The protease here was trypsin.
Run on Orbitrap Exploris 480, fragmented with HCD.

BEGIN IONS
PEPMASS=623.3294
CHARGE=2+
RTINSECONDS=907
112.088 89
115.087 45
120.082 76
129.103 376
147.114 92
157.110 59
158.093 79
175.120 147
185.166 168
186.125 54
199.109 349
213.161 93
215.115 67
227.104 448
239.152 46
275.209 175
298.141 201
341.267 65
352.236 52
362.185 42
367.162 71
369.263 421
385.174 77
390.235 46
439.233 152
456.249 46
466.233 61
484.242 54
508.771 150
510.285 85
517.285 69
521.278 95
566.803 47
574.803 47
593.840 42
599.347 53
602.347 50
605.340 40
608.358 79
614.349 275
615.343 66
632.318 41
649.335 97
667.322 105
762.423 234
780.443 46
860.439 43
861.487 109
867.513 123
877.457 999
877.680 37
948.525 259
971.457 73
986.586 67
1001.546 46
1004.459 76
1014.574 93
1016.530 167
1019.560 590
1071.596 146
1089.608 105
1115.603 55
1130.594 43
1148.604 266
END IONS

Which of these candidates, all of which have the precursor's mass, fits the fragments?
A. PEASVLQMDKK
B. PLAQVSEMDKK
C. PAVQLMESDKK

Result: A, PEASVLQMDKK. A count of matched b and y ions gives 17 for A, 7 for B and 6 for C.

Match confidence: 0.99
Labelled peaks: y1 (147.114); y2 (275.209); y3 (390.235); y4 (521.278); y5 (649.335); y6 (762.423); y7 (861.487); y8 (948.525); y9 (1019.560); y9²⁺ (510.285); y10 (1148.604); y10²⁺ (574.803); b2 (227.104); b3 (298.141); b4 (385.174); b5 (484.242); b9 (971.457); y1-H2O (129.103); y9-H2O (1001.546); y10-H2O (1130.594); b4-H2O (367.162); b5-H2O (466.233); a2 (199.109); a5 (456.249); VL-CO internal (185.166); VL internal (213.161)